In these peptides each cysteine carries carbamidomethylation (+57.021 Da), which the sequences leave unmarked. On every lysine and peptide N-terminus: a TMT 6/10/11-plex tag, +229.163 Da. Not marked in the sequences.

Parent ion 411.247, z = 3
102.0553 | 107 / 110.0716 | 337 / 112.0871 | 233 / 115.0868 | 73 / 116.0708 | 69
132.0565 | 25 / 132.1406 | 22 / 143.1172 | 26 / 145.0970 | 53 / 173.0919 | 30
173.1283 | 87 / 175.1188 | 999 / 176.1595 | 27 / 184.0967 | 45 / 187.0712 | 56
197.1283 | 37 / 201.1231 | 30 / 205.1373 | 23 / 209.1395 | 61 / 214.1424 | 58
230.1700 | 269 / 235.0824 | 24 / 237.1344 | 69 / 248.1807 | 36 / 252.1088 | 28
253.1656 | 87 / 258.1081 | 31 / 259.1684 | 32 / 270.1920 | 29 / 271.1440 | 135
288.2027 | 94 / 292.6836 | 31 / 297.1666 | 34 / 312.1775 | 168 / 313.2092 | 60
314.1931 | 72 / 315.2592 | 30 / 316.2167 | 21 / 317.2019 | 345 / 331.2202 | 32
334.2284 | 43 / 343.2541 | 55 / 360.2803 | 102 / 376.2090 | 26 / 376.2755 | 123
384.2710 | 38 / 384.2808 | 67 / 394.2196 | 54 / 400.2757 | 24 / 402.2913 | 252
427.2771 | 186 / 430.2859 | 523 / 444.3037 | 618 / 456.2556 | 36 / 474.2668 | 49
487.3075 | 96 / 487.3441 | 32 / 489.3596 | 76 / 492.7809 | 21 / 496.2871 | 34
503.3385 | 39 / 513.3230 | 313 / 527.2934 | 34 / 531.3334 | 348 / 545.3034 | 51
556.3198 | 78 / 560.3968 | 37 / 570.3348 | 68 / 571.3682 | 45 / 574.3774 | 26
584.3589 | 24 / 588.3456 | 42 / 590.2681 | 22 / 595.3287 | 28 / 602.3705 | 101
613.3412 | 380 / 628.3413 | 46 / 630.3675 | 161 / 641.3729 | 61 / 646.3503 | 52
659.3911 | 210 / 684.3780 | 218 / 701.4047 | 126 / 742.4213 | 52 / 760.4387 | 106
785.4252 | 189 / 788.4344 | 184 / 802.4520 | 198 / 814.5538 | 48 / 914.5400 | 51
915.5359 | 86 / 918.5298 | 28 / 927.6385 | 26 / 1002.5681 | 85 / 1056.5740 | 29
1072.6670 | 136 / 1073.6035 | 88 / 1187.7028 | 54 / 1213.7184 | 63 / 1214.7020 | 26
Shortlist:
* SITAGELRR | 0.99
Modifications: only the fixed ones; Matched intensity: 65%; Backbone bonds with an ion: 8 of 8; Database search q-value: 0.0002; Organism: Staphylococcus aureus; Residues the ladder does not order: none
What each peak is: [(102.0553, "E immonium"), (112.0871, "R-17 immonium"), (145.0970, "internal TA-28"), (173.0919, "internal TA"), (175.1188, "y1"), (187.0712, "internal GE"), (214.1424, "y3-17^2"), (230.1700, "whole tag"), (258.1081, "internal AGE"), (270.1920, "internal LR"), (313.2092, "y2-18"), (314.1931, "y2-17"), (317.2019, "b1"), (331.2202, "y2"), (402.2913, "a2"), (427.2771, "y3-17"), (430.2859, "b2"), (444.3037, "y3"), (456.2556, "internal GELR"), (503.3385, "a3"), (513.3230, "b3-18"), (531.3334, "b3"), (556.3198, "y4-17"), (574.3774, "a4"), (584.3589, "b4-18"), (602.3705, "b4"), (613.3412, "y5-17"), (630.3675, "y5"), (659.3911, "b5"), (684.3780, "y6-17"), (701.4047, "y6"), (760.4387, "a6"), (785.4252, "y7-17"), (788.4344, "b6"), (802.4520, "y7"), (915.5359, "y8")]

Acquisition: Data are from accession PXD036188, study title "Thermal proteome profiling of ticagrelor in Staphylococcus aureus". In terms of species, the sample is from Staphylococcus aureus. The sample: tmt mix: ticagrelor doses and temperatures (2D thermal proteome profiling). Protein cleavage by trypsin. Instrument for these spectra: Q Exactive.